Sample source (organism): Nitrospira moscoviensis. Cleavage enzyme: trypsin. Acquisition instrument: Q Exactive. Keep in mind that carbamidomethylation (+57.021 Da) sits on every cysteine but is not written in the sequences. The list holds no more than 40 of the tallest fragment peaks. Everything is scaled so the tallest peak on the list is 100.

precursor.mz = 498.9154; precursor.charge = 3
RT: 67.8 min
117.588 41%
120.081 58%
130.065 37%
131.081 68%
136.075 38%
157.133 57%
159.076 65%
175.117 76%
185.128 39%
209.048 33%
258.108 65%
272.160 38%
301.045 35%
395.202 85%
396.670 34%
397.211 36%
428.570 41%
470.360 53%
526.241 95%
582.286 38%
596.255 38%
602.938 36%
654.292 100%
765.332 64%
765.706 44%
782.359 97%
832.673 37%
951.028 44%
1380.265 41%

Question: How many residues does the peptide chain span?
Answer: 14 amino acid residues.

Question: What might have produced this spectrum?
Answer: SALAADALQQMGYR
Probability correct: 99%

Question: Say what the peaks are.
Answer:
- y1, 175.117
- y3, 395.202
- y4, 526.241
- y5, 654.292
- y6, 782.359
- b2, 159.076
- b3, 272.160
- y6-NH3, 765.332
- b7-H2O, 582.286
- a2, 131.081
- internal-AL-CO, 157.133
- internal-AL, 185.128
- internal-AAD, 258.108
- Y immonium, 136.075

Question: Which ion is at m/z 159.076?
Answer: m/z 159.076 is b2: the first 2 residues (SA), charge 1+.

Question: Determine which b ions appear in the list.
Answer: b2 and b3.